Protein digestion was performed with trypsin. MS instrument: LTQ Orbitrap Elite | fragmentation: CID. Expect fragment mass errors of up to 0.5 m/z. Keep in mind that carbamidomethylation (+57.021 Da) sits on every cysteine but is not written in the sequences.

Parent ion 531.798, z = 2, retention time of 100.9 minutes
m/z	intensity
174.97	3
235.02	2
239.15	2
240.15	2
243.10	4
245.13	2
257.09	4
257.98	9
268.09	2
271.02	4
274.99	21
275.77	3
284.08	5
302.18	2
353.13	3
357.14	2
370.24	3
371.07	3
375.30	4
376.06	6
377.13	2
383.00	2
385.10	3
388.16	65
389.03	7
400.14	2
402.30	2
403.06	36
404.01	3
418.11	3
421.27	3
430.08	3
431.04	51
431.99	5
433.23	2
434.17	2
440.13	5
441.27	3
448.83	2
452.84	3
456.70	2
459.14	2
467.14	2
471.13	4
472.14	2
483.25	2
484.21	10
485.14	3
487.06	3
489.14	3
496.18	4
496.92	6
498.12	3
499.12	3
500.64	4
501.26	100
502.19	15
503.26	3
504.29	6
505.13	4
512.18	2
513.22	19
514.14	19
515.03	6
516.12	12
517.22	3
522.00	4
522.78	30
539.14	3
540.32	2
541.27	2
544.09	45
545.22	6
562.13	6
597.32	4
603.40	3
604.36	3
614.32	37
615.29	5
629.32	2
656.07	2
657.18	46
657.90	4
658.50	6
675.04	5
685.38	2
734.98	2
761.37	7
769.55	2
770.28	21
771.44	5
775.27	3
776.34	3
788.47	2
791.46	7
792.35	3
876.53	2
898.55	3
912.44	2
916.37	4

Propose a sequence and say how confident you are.
EGDFLLLQK 99%

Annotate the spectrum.
y2-18	257.09
y2-17	257.98
y2	274.99
b3-18	284.08
y3	388.16
y3 13C	389.03
b4-18	431.04
b4-18 13C	431.99
y4-17	484.21
y4-17 13C	485.14
y4	501.26
y4 13C	502.19
precursor-18^2+	522.78
b5-18	544.09
b5-18 13C	545.22
b5	562.13
y5-17	597.32
y5	614.32
y5 13C	615.29
b6-18	657.18
y6	761.37
b7-18	770.28
b7-18 13C	771.44

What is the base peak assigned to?
The peak at m/z 501.26 is y4: the last 4 residues (LLQK), charge 1+.

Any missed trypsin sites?
None.

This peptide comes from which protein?
Bifunctional riboflavin kinase/FMN adenylyltransferase (ribF, P0AG42), residues 134 to 142.